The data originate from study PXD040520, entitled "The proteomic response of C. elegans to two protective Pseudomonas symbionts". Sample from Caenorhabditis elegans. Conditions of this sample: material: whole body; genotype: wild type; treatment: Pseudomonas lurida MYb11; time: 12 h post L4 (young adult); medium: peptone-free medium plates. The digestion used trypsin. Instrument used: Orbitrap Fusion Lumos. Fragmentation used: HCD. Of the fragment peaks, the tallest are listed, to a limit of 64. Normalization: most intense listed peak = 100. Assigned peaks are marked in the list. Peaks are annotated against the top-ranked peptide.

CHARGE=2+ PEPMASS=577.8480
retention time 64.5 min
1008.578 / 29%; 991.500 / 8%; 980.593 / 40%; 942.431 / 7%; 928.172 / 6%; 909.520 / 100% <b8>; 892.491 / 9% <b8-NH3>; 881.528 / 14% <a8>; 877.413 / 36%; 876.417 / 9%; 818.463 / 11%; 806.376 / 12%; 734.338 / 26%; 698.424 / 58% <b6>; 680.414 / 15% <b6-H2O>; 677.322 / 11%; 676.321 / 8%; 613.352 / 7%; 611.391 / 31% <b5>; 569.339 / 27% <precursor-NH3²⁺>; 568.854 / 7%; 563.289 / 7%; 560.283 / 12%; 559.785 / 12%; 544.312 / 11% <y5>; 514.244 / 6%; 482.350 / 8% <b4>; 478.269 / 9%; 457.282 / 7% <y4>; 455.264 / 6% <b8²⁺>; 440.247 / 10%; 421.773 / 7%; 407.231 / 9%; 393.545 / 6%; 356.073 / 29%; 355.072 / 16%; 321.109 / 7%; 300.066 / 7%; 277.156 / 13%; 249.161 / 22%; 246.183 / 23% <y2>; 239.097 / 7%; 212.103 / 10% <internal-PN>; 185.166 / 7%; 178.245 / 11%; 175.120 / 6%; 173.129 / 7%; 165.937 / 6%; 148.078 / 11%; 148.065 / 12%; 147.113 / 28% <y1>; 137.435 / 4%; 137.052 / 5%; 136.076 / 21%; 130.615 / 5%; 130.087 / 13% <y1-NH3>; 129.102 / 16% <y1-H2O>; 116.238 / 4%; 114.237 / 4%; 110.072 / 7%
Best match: RLIVESPNVK, secure, 99%
Modified residues: none; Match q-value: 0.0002; Taxon: Caenorhabditis elegans; Precursor neutral mass: 1153.681 Da; Order not shown by the fragments: R1-V4, P7-N8